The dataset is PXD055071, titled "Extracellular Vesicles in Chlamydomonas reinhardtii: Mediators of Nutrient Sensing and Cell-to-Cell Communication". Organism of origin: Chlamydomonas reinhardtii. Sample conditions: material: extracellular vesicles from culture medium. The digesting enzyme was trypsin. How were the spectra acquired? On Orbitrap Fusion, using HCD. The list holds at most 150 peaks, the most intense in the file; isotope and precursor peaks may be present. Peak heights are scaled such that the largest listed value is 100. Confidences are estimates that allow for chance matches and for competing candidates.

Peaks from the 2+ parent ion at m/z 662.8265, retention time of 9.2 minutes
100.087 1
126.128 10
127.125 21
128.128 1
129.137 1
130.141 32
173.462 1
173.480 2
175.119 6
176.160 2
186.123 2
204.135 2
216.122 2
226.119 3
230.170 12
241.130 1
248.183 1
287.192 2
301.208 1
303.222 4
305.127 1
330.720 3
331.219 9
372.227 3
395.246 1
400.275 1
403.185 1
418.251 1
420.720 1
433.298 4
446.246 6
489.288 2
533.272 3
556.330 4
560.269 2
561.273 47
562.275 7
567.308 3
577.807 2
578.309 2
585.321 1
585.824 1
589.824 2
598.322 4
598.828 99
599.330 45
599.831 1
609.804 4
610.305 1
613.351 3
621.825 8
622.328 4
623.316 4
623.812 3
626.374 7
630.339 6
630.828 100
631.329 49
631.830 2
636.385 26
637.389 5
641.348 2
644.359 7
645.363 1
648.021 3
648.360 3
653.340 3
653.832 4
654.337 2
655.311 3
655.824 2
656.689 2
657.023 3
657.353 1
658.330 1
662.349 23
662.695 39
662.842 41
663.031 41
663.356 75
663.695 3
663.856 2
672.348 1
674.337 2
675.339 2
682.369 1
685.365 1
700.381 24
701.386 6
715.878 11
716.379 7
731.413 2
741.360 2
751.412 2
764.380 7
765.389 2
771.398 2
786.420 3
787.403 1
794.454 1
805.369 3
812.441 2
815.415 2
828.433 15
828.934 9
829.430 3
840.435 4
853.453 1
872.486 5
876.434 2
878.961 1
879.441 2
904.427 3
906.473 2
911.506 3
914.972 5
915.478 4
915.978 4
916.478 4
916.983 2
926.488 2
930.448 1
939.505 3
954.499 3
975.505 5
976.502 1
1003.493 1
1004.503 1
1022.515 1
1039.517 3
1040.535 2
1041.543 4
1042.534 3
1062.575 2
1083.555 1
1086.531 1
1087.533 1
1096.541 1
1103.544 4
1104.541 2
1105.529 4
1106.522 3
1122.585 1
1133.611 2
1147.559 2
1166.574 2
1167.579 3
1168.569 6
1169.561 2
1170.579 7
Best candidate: [TMT6plex]-TDDPM[Oxidation]VVM[Oxidation]R
Posterior probability: 99%
Error: +1.4 ppm
Neutral mass: 1323.638 Da
Ion assignments: 175.119 y1+ | 764.380 y6+ | 331.219 b1+ | 446.246 b2+ | 561.273 b3+ | 658.330 b4+ | 805.369 b5+ | 904.427 b6+ | 1003.493 b7+ | 305.127 y2-NH3+ | 700.381 y6-CH4SO+ | 815.415 y7-CH4SO+ | 741.360 b5-CH4SO+ | 840.435 b6-CH4SO+ | 939.505 b7-CH4SO+ | 1086.531 b8-CH4SO+ | 303.222 a1+ | 418.251 a2+ | 533.272 a3+ | 876.434 a6+ | 975.505 a7+ | 630.828 precursor-CH4SO++ | 230.170 intact tag | 126.128 reporter | 127.125 reporter | 128.128 reporter | 129.137 reporter | 130.141 reporter | 562.275 b3+ isotope | 631.329 precursor-CH4SO++ isotope | 631.830 precursor-CH4SO++ 2nd isotope | 701.386 y6-CH4SO+ isotope | 765.389 y6+ isotope | 976.502 a7+ isotope | 1004.503 b7+ isotope | 1087.533 b8-CH4SO+ isotope